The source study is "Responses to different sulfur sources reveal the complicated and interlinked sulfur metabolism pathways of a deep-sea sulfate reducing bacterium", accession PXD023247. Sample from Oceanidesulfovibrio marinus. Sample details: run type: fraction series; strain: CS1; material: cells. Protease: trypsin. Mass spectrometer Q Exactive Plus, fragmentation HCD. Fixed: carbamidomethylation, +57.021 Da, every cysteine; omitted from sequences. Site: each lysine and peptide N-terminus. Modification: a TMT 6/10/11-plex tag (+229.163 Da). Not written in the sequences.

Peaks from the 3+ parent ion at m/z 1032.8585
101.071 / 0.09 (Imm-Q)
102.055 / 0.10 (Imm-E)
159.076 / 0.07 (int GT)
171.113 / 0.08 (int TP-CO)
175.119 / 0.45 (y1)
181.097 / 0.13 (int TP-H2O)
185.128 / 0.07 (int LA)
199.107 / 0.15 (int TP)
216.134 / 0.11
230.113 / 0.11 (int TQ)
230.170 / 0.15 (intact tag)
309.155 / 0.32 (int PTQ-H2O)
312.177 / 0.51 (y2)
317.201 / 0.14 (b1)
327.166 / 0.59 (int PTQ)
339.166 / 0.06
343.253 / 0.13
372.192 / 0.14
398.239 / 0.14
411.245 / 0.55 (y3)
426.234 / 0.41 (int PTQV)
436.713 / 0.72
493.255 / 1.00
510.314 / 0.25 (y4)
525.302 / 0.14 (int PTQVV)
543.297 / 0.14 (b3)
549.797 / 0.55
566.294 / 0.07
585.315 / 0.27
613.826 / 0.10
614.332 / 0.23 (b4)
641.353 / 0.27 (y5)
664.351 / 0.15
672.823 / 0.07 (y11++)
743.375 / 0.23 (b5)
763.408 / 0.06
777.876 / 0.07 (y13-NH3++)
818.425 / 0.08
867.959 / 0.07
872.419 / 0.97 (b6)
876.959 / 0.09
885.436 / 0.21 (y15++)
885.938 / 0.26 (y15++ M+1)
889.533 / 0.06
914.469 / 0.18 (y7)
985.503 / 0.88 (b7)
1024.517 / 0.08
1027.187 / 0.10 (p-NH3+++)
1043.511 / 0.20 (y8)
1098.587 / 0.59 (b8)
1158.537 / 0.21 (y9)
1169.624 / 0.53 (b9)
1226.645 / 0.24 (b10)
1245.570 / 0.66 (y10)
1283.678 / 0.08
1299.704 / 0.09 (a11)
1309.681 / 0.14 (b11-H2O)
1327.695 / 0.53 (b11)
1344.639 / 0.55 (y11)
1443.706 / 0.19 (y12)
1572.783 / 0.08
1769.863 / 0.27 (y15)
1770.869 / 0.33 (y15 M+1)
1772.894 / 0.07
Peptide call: SPEAEELLAGTPTQVVSDECLMVVHR
Match confidence: 99%
Could also be: none
Chemical formula: C129[13C]4H219N34[15N]O45S2 | Calculated monoisotopic mass: 3095.5470 Da | Backbone bonds with an ion: 21 of 25 | Neutral mass: 3095.554 Da